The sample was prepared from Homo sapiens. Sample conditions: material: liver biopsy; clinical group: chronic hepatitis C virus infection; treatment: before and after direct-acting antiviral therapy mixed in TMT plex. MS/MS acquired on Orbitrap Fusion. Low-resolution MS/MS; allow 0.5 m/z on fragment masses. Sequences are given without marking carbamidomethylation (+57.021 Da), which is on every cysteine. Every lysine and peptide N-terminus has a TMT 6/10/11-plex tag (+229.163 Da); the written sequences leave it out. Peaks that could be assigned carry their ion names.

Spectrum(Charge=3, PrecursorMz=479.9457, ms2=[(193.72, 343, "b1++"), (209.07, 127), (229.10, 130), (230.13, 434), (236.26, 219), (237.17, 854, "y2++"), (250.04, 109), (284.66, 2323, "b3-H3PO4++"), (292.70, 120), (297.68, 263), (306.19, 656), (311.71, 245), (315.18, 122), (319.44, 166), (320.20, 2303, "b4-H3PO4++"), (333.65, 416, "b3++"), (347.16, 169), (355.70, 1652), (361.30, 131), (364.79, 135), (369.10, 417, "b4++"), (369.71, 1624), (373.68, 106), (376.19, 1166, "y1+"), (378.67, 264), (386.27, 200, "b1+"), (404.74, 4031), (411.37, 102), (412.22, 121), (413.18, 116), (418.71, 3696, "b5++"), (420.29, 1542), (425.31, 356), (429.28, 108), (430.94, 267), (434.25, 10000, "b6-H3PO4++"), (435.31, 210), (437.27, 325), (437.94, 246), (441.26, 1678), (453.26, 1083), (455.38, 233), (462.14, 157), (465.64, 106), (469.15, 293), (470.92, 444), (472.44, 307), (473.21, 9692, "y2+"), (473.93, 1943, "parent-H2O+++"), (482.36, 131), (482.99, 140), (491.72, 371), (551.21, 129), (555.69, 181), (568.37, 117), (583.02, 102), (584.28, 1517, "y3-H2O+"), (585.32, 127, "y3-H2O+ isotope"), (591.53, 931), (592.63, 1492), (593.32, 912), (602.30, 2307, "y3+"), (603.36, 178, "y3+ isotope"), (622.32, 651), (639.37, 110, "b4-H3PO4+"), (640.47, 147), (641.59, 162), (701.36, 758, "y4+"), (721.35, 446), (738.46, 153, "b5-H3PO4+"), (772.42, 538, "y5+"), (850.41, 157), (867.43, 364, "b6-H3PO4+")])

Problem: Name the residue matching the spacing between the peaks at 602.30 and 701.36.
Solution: The residue mass of valine (V) is 99.07, which matches the gap of 99.06.

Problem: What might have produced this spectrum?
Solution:
#1 RIS[Phospho]AVEPK [99%]

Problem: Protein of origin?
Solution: LIM domain only protein 7 (LMO7, Q8WWI1), residues 298 to 305.

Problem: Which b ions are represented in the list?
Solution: b1, b3, b4 and b5.

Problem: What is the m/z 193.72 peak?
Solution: m/z 193.72, ion b1++, the first residue (R), charge 2+.

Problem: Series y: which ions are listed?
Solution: y1, y2, y3, y4 and y5.